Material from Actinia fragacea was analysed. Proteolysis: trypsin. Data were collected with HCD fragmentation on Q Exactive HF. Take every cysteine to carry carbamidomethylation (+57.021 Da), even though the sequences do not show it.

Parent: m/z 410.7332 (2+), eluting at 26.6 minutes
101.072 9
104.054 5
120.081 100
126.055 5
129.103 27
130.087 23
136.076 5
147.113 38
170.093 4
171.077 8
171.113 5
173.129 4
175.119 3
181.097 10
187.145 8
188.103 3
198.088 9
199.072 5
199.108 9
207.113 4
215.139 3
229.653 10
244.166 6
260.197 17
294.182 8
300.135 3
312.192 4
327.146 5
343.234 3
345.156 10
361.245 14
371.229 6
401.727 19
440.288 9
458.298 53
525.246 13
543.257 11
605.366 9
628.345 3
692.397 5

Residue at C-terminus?
It is lysine (K).

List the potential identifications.
QSFPTIK (very strong)

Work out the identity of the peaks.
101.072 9 a1
104.054 5 none
120.081 100 imm(F)
126.055 5 none
129.103 27 y1-H2O
130.087 23 y1-NH3
136.076 5 none
147.113 38 y1
170.093 4 none
171.077 8 none
171.113 5 int(PT-CO)
173.129 4 none
175.119 3 none
181.097 10 int(PT-H2O)
187.145 8 int(TI-CO)
188.103 3 a2
198.088 9 b2-H2O
199.072 5 b2-NH3
199.108 9 int(PT)
207.113 4 none
215.139 3 int(TI)
229.653 10 y4++
244.166 6 none
260.197 17 y2
294.182 8 y5-H2O++
300.135 3 none
312.192 4 int(PTI)
327.146 5 none
343.234 3 y3-H2O
345.156 10 b3-H2O
361.245 14 y3
371.229 6 none
401.727 19 parent-H2O++
440.288 9 y4-H2O
458.298 53 y4
525.246 13 none
543.257 11 b5-H2O
605.366 9 y5
628.345 3 none
692.397 5 y6

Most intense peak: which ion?
The peak at m/z 120.081 is the ion imm(F), which here means the immonium ion of phenylalanine.